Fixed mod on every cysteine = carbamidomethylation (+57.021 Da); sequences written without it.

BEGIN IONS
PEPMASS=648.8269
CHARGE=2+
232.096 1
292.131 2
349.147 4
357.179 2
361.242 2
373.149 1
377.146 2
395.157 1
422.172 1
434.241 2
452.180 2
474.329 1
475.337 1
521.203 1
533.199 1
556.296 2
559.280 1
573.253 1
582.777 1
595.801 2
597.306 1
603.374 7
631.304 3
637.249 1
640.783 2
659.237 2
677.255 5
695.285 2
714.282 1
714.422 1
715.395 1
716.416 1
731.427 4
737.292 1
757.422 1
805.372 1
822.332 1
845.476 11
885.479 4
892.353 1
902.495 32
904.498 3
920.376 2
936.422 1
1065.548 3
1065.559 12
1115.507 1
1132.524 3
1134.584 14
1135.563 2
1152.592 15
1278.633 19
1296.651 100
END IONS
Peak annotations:
* 232.096 = b3
* 361.242 = y2
* 377.146 = b4-H2O
* 395.157 = b4
* 452.180 = b5
* 474.329 = y3
* 603.374 = y4
* 677.255 = b7-NH3
* 731.427 = y5
* 845.476 = y6
* 885.479 = y7-NH3
* 902.495 = y7
* 1065.559 = y8
* 1132.524 = b10-H2O
* 1134.584 = y9-H2O
* 1135.563 = y9-NH3
* 1152.592 = y9
* 1296.651 = precursor
Proposed peptides:
#1 GSSYGNQELK(+86.04)K | 90%
PTMs: hydroxyisobutyrylation on K10 | Theoretical neutral mass: 1295.6357 Da | Precursor error: +2.7 ppm | Intensity explained: 75% | Cleavages seen: 8 of 10 | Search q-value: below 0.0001 | Source protein: 1-acyl-sn-glycerol-3-phosphate acyltransferase gamma (Agpat3, Q9D517) | Residues: 364-374

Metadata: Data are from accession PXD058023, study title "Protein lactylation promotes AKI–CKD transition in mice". The sample under study is from Mus musculus. Protease: trypsin. Run on timsTOF Pro. Fragment m/z values are singly charged equivalents where a charge could be assigned, and as recorded otherwise.